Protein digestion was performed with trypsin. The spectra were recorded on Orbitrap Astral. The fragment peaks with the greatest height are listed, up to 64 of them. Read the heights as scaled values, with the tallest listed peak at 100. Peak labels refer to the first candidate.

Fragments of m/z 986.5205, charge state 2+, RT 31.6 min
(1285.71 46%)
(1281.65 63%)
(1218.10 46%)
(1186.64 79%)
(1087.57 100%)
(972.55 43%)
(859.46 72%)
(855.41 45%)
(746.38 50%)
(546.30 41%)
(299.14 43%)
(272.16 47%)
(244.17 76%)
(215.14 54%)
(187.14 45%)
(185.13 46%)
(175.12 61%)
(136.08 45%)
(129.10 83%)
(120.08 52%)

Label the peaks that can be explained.
ion	m/z
y1+ +R	175.12
y5+	546.30
y7+ +AE	746.38
y8+ +L	859.46
y9+ +L	972.55
y10+ +D	1087.57
y11+ +V	1186.64
y12+ +V	1285.71
b2+ +TL	215.14
b3+ +G	272.16
a2+	187.14
a3+	244.17
int. LA	185.13

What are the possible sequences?
  TLGEASQVVDLLAENGLSR 99%

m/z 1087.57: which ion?
Identity of m/z 1087.57: y10+ - the last 10 residues (DLLAENGLSR), charge 1+.

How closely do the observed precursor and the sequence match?
m/z calculated: 986.5209. Resulting error: -0.4 ppm.